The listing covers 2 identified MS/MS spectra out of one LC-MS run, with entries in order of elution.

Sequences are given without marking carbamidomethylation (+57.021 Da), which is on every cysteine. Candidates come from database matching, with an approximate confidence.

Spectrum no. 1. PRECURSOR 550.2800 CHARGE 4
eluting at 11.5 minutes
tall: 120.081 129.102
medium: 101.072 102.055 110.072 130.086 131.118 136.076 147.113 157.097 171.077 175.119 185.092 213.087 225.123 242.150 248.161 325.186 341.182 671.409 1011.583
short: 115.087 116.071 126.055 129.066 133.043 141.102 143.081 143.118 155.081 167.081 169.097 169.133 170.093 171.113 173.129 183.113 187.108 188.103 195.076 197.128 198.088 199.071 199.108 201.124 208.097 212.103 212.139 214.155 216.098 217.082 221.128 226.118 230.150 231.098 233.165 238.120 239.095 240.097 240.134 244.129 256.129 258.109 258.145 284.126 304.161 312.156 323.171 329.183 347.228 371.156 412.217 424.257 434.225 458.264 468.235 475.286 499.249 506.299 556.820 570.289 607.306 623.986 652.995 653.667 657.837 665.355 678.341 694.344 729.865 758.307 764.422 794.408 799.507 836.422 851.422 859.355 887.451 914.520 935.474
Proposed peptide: IQSPADKACDTPDKPVQVTK (prob. 0.90)
Elemental formula: C93H156N26O33S; Protein: tRNA-specific adenosine deaminase 1 (ADAT1, Q9BUB4); Protein's organism: Homo sapiens; Stretches of unproven order: I1-Q2, P4-A5, D6-K7, C9-D10, P15-V16
Identified fragments: {"147.113": "y1", "248.161": "y2", "347.228": "y3", "475.286": "y4", "671.409": "y6", "799.507": "y7", "914.520": "y8", "1011.583": "y9", "506.299": "y9^2", "556.820": "y10^2", "694.344": "y12^2", "729.865": "y13^2", "851.422": "y15^2", "935.474": "y17^2", "623.986": "y17^3", "652.995": "y18^3", "242.150": "b2", "329.183": "b3", "129.102": "y1-H2O", "130.086": "y1-NH3", "230.150": "y2-H2O", "116.071": "y2-NH3^2", "458.264": "y4-NH3", "225.123": "b2-NH3", "312.156": "b3-NH3", "794.408": "b8-NH3", "214.155": "a2", "238.120": "int(SPA-H2O)", "256.129": "int(SPA)", "284.126": "int(PAD)", "325.186": "int(PVQ)", "341.182": "int(PDK)", "371.156": "int(SPAD)", "412.217": "int(PADK)", "424.257": "int(PVQV)", "101.072": "immonium Q", "133.043": "immonium C(cam)"}

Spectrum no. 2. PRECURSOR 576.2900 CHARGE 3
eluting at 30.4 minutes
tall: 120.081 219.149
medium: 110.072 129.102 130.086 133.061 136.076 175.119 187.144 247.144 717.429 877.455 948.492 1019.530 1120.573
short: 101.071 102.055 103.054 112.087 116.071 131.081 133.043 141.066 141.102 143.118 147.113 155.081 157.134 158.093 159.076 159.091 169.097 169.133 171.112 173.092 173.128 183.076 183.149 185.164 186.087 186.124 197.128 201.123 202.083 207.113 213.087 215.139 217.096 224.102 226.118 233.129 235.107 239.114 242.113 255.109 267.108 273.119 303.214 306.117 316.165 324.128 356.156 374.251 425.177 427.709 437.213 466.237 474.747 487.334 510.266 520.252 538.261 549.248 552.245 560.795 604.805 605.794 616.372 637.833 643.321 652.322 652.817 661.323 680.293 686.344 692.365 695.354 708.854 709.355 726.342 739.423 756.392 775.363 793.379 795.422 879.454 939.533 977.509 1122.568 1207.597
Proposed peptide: VFSANSTAACTELAKR with an M+1 precursor (prob. 0.90)
Elemental formula: C72H120N22O25S; Protein: Phosphoribosyl pyrophosphate synthase-associated protein 1 (PRPSAP1, Q14558); Protein's organism: Homo sapiens; Stretches of unproven order: V1-F2, S3-A4
Identified fragments: {"175.119": "y1", "303.214": "y2", "374.251": "y3", "487.334": "y4", "616.372": "y5", "717.429": "y6", "877.455": "y7", "948.492": "y8", "474.747": "y8^2", "1019.530": "y9", "510.266": "y9^2", "1120.573": "y10", "560.795": "y10^2", "1207.597": "y11", "661.323": "y12^2", "247.144": "b2", "158.093": "y1-NH3", "466.237": "y8-NH3^2", "652.322": "y12-H2O^2", "652.817": "y12-NH3^2", "316.165": "b3-H2O", "219.149": "a2", "131.081": "int(SA-CO)", "141.066": "int(SA-H2O)", "155.081": "int(TA-H2O)", "159.076": "int(SA)", "173.092": "int(TA)", "186.087": "int(AN)", "202.083": "int(NS)", "207.113": "int(FS-CO)", "217.096": "int(FS-H2O)", "235.107": "int(FS)", "255.109": "int(SAN-H2O)", "273.119": "int(SAN)", "102.055": "immonium E", "112.087": "immonium R-NH3", "120.081": "immonium F", "133.043": "immonium C(cam)"}

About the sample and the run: The biological source of the sample is Homo sapiens. Sample details: strain: ZR-75-1; material: cultured breast cancer cells; health: breast carcinoma cell line; method: label-free LC-MS/MS, Q Exactive. Proteolysis: trypsin. The spectra were recorded with HCD fragmentation.